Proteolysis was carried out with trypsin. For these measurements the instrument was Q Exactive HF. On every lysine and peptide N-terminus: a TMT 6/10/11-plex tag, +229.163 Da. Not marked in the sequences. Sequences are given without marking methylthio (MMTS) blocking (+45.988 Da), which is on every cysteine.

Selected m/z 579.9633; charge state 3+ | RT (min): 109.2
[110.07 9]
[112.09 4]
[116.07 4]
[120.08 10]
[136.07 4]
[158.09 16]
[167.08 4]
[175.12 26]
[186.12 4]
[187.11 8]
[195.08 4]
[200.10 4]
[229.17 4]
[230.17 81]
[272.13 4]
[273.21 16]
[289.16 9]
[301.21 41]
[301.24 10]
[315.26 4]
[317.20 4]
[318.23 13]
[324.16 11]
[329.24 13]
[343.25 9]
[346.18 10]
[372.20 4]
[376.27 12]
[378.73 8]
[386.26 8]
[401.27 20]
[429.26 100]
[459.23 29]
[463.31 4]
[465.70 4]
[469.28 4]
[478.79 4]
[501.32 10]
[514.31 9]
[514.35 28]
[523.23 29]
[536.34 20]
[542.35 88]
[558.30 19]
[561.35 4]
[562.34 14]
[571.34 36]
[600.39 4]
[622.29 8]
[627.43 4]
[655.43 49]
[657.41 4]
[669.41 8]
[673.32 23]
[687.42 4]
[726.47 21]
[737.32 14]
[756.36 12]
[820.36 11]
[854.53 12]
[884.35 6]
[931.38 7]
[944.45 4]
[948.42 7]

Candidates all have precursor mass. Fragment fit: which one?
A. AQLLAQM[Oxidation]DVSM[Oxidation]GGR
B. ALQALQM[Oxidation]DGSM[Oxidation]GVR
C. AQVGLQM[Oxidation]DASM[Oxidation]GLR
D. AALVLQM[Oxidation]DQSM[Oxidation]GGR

The peptide is AQLLAQM[Oxidation]DVSM[Oxidation]GGR (A). Tally of matched b and y ions: 12 for A, 8 for B, 3 for C and 4 for D.

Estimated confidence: 0.99
Marked peaks: 429.26 (b2) | 542.35 (b3) | 230.17 (intact tag) | 655.43 (b4) | 301.21 (b1) | 523.23 (y5) | 459.23 (y5-CH4SO) | 514.35 (a3) | 175.12 (y1) | 673.32 (y7-CH4SO) | 726.47 (b5) | 401.27 (a2) | 558.30 (y6-CH4SO) | 273.21 (a1) | 158.09 (y1-NH3) | 737.32 (y7) | 854.53 (b6) | 820.36 (y8-CH4SO) | 289.16 (y3) | 187.11 (internal VS) | 622.29 (y6) | 948.42 (y9-CH4SO) | 884.35 (y8) | 627.43 (a4) | 372.20 (y4-CH4SO) | 272.13 (y3-NH3) | 200.10 (internal AQ) | 112.09 (R-NH3 immonium)